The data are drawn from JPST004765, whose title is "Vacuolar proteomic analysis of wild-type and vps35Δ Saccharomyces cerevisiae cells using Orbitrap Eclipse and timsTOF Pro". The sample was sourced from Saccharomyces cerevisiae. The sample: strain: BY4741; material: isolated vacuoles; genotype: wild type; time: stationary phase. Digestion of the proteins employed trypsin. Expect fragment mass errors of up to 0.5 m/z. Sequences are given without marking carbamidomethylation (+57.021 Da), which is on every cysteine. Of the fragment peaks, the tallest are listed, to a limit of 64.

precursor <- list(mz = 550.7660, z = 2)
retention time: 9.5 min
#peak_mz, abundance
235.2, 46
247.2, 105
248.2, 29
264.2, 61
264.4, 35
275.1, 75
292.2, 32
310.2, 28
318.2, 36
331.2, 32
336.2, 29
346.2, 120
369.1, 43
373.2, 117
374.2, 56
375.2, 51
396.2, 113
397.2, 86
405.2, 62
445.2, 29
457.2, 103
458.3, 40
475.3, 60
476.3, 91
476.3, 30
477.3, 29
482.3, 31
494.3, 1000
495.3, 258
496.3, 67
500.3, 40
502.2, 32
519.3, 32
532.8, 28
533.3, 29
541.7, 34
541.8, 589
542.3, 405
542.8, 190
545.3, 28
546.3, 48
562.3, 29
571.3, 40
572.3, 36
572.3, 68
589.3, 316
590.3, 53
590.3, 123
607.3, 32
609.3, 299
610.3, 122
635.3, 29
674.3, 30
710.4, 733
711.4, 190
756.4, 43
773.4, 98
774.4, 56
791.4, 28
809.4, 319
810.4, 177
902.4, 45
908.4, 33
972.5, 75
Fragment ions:
- 264.2: a2
- 275.1: b2-NH3
- 310.2: y2
- 373.2: b3-H2O
- 396.2: y7-H2O²⁺
- 397.2: y3
- 405.2: y7²⁺
- 475.3: b4-NH3
- 476.3: y4-H2O
- 494.3: y4
- 495.3: y4 isotope
- 541.8: p-H2O²⁺
- 589.3: b5-H2O
- 607.3: b5
- 609.3: y5
- 610.3: y5 isotope
- 710.4: y6
- 711.4: y6 isotope
- 773.4: b7-H2O
- 809.4: y7
- 810.4: y7 isotope
- 972.5: y8
Likeliest peptide: QYVTDPSYK
Reliability: 0.99
Molecular formula: C50H73N11O17
Calculated mass: 1099.5186 Da
Backbone bonds with an ion: 7 of 8
Precursor neutral mass: 1099.517 Da
Specificity: one end was not made by the enzyme